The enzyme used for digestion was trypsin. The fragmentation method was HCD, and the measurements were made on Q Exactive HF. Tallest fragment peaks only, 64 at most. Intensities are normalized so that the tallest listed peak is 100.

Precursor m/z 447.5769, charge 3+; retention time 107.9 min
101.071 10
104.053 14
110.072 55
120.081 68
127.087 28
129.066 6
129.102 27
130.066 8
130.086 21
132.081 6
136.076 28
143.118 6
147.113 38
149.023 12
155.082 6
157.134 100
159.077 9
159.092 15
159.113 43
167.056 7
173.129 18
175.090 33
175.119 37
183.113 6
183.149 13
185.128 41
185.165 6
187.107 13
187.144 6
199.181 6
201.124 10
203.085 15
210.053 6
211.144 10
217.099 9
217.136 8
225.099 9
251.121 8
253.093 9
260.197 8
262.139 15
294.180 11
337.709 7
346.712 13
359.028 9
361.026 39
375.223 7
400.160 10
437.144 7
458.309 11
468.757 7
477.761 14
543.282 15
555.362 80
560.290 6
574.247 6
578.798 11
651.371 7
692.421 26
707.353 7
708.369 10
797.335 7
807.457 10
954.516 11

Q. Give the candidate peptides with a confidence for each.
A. ALAMFDHPGIIR
Reliability: 99%

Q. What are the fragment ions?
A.
mz,ion
104.05,immonium M
110.07,immonium H
120.08,immonium F
127.09,internal PG-CO
155.08,internal PG
157.13,a2
175.09,internal AM-CO
175.12,y1
185.13,b2
203.09,internal AM
225.10,internal DH-CO
253.09,internal DH
346.71,y6++
400.16,internal FDH
458.31,y4
468.76,y8-H2O++
477.76,y8++
543.28,y9++
555.36,y5
578.80,y10++
692.42,y6
954.52,y8

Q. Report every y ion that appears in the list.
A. y1, y4, y5, y6, y8, y9 and y10.

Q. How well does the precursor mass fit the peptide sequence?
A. Compared with the calculated m/z (447.5763), the error amounts to +1.3 ppm.